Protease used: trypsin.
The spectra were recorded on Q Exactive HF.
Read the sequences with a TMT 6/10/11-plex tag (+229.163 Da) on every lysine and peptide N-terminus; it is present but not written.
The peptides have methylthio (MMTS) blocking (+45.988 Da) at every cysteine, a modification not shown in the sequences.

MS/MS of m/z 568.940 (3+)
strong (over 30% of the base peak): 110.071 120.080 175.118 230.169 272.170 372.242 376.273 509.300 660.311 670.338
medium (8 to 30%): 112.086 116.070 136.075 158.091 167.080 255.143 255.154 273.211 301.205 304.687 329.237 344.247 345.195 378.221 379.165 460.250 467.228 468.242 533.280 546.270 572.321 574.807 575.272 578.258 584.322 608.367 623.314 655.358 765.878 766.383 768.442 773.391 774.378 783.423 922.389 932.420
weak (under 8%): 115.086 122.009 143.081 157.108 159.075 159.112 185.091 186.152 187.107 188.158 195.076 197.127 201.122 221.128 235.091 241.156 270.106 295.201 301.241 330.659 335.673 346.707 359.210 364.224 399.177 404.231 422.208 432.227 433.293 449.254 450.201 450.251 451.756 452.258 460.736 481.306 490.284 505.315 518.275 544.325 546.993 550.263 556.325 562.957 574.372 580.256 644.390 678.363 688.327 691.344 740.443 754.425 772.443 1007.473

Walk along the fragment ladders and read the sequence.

Given a precursor m/z of 568.940 and a charge of 3+, the neutral mass equals 1703.798 Da.

y series (read from the C-terminus; start 19.018, water plus a proton):
y1 175.118: +156.100 = R
y2 272.170: +97.052 = P
y4 533.280: +261.110 = a gap that may be F + N (this step gives no order)
y5 670.338: +137.058 = H
y6 783.423: +113.085 = L/I
y7 932.420: +148.997 = C(+45.99)
What is left from the last y ion to MH+: 772.39 = a gap, not read here

b ions: N-terminus first, starting mass one proton (1.007):
b1 345.195: +344.188 = D with the terminal +229.16
b2 432.227: +87.032 = S
b3 546.270: +114.043 = N
b4 660.311: +114.041 = N
b5 773.391: +113.080 = L/I
b6 922.389: +148.998 = C(+45.99)

The steps fix DSNNLCLH[gap 261.110]PR, where a mass stands for residues that they leave open. Leu and Ile weigh the same, so both are written L.

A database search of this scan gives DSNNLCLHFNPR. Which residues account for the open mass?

261.110 Da is FN, whose residues add up to 261.111.
Peptide mass: 1703.807 Da (calculated).

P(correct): 99%
Marked peaks:
m/z 110.07: immonium H
m/z 112.09: immonium R-NH3
m/z 120.08: immonium F
m/z 157.11: y1-H2O
m/z 158.09: y1-NH3
m/z 175.12: y1
m/z 230.17: tag ion
m/z 255.14: y2-NH3
m/z 272.17: y2
m/z 335.67: y5(2+)
m/z 345.20: b1
m/z 399.18: HFN internal
m/z 404.23: a2
m/z 432.23: b2
m/z 518.28: a3
m/z 533.28: y4
m/z 546.27: b3
m/z 578.26: b8-NH3(2+)
m/z 660.31: b4
m/z 670.34: y5
m/z 773.39: b5
m/z 783.42: y6
m/z 922.39: b6
m/z 932.42: y7